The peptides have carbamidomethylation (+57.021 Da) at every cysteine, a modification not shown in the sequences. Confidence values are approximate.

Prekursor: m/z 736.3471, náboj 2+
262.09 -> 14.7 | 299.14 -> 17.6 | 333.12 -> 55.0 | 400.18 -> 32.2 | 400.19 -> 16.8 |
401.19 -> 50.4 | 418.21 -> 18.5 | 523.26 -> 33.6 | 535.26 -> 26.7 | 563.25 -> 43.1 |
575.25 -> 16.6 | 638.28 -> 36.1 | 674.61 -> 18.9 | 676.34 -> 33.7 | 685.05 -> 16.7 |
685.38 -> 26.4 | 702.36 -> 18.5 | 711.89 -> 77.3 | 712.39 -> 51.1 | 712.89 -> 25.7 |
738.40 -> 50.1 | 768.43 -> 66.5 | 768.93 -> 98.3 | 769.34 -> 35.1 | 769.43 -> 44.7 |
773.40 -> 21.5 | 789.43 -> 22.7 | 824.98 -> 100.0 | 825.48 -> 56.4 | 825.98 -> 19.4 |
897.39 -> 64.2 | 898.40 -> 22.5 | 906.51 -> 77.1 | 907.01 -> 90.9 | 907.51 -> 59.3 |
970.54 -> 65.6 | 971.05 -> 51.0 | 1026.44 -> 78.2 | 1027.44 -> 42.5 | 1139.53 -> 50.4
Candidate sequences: {"FNALEQMDQFTK": "99%"}
Mods: none | Elemental formula: C65H98N16O21S | Precursor error: -1.1 ppm | Backbone bonds with an ion: 7 of 11 | Protein: Cytochrome b559 subunit alpha (psbE, P05333) | Location: 70-81 | Neutral mass: 1470.680 Da | Order taken from the database: F1-N2, Q9-K12
What each peak is:
262.09 -> 14.7 b2 | 299.14 -> 17.6 ? | 333.12 -> 55.0 b3 | 400.18 -> 32.2 ? | 400.19 -> 16.8 ? |
401.19 -> 50.4 ? | 418.21 -> 18.5 a4 | 523.26 -> 33.6 y4 | 535.26 -> 26.7 ? | 563.25 -> 43.1 ? |
575.25 -> 16.6 b5 | 638.28 -> 36.1 y5 | 674.61 -> 18.9 ? | 676.34 -> 33.7 ? | 685.05 -> 16.7 ? |
685.38 -> 26.4 b6-H2O | 702.36 -> 18.5 ? | 711.89 -> 77.3 ? | 712.39 -> 51.1 ? | 712.89 -> 25.7 ? |
738.40 -> 50.1 ? | 768.43 -> 66.5 ? | 768.93 -> 98.3 ? | 769.34 -> 35.1 y6 | 769.43 -> 44.7 ? |
773.40 -> 21.5 ? | 789.43 -> 22.7 ? | 824.98 -> 100.0 ? | 825.48 -> 56.4 ? | 825.98 -> 19.4 ? |
897.39 -> 64.2 y7 | 898.40 -> 22.5 y7 iso1 | 906.51 -> 77.1 ? | 907.01 -> 90.9 ? | 907.51 -> 59.3 ? |
970.54 -> 65.6 ? | 971.05 -> 51.0 ? | 1026.44 -> 78.2 y8 | 1027.44 -> 42.5 y8 iso1 | 1139.53 -> 50.4 y9

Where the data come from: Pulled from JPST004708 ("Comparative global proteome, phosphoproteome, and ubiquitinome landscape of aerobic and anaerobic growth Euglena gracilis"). The sample analysed here came from Euglena gracilis. Experimental condition: strain: NIES-48; material: cells; treatment: aerobic; medium: nitrogen-free modified Cramer-Myers medium pH 3.5; extract: K-epsilon-GG ubiquitin remnant peptide enrichment; method: timsTOF HT, 60 min gradient, DDA. Digested with trypsin. Fragment tolerance: 0.5 m/z.